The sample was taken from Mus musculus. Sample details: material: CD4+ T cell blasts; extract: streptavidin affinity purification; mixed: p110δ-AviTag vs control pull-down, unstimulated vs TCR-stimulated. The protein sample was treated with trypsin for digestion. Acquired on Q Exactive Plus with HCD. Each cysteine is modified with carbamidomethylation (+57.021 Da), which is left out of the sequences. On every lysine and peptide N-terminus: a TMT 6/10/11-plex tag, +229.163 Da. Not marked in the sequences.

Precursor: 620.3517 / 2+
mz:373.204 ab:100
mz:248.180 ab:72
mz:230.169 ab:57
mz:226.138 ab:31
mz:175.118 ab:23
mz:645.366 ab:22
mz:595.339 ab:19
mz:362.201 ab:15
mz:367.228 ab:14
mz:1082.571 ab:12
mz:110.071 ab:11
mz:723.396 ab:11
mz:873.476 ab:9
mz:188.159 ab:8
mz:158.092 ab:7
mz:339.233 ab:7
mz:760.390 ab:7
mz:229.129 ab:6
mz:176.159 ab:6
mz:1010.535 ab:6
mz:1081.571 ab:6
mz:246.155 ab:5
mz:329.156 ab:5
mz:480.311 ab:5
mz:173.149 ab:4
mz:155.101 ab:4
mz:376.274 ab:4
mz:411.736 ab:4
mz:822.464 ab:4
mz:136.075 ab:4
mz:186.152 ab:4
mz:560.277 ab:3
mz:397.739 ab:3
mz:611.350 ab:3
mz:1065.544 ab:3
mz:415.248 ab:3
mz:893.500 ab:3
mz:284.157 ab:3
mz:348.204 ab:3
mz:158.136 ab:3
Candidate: HLDQVATAR - 0.99
PTMs: only the fixed ones
Monoisotopic mass: 1238.6934 Da
Precursor error: -3.7 ppm
Explained intensity: 45%
Bond coverage: 8 of 8
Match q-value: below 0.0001
Residues the ladder does not order: none
Peak assignments:
mz:373.204 ab:100 "?"
mz:248.180 ab:72 "?"
mz:230.169 ab:57 "cleaved tag"
mz:226.138 ab:31 "?"
mz:175.118 ab:23 "y1"
mz:645.366 ab:22 "y6"
mz:595.339 ab:19 "b3"
mz:362.201 ab:15 "b4++"
mz:367.228 ab:14 "b1"
mz:1082.571 ab:12 "?"
mz:110.071 ab:11 "immonium H"
mz:723.396 ab:11 "b4"
mz:873.476 ab:9 "y8"
mz:188.159 ab:8 "?"
mz:158.092 ab:7 "y1-NH3"
mz:339.233 ab:7 "a1"
mz:760.390 ab:7 "y7"
mz:229.129 ab:6 "y2-NH3"
mz:176.159 ab:6 "?"
mz:1010.535 ab:6 "?"
mz:1081.571 ab:6 "?"
mz:246.155 ab:5 "y2"
mz:329.156 ab:5 "?"
mz:480.311 ab:5 "b2"
mz:173.149 ab:4 "?"
mz:155.101 ab:4 "?"
mz:376.274 ab:4 "?"
mz:411.736 ab:4 "b5++"
mz:822.464 ab:4 "b5"
mz:136.075 ab:4 "?"
mz:186.152 ab:4 "?"
mz:560.277 ab:3 "?"
mz:397.739 ab:3 "?"
mz:611.350 ab:3 "parent-H2O++"
mz:1065.544 ab:3 "?"
mz:415.248 ab:3 "?"
mz:893.500 ab:3 "b6"
mz:284.157 ab:3 "?"
mz:348.204 ab:3 "?"
mz:158.136 ab:3 "?"